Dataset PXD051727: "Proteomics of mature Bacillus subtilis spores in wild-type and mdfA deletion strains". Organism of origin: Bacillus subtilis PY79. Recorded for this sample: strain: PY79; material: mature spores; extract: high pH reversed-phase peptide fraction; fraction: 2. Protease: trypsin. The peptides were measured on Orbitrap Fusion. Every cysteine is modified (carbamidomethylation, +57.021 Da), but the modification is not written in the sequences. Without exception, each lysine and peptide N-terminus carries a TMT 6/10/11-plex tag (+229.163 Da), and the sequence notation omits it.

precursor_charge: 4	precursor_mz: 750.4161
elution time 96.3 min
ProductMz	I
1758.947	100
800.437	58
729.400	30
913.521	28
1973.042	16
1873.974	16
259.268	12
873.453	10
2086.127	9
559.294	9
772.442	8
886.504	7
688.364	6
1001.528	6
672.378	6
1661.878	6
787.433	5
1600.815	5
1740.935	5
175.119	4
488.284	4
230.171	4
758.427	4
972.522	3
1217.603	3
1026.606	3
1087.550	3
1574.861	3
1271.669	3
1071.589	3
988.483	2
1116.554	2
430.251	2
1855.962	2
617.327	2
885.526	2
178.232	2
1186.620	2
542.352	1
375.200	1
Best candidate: AEELGAIIVDPSKTDDVVAEIAER, 0.99
Calculated mass: 2997.6276 Da
Protein match: (R,R)-butanediol dehydrogenase (bdhA, O34788)
Location: 209-232
Species: Bacillus subtilis
Residues whose order the peaks leave open: A1-E2, P11-S12, A22-E23
Matched peaks: 175.12 is y1, 375.20 is y3, 488.28 is y4, 617.33 is y5, 688.36 is y6, 787.43 is y7, 886.50 is y8, 1001.53 is y9, 1116.55 is y10, 1217.60 is y11, 1574.86 is y12, 1758.95 is y14, 1873.97 is y15, 1973.04 is y16, 2086.13 is y17, 430.25 is b2, 559.29 is b3, 672.38 is b4, 729.40 is b5, 800.44 is b6, 913.52 is b7, 1026.61 is b8, 1740.94 is y14-18, 1855.96 is y15-18, 772.44 is a6, 885.53 is a7, 542.35 is PSK internal, 758.43 is PSKTD internal, 873.45 is PSKTDD internal, 230.17 is cleaved tag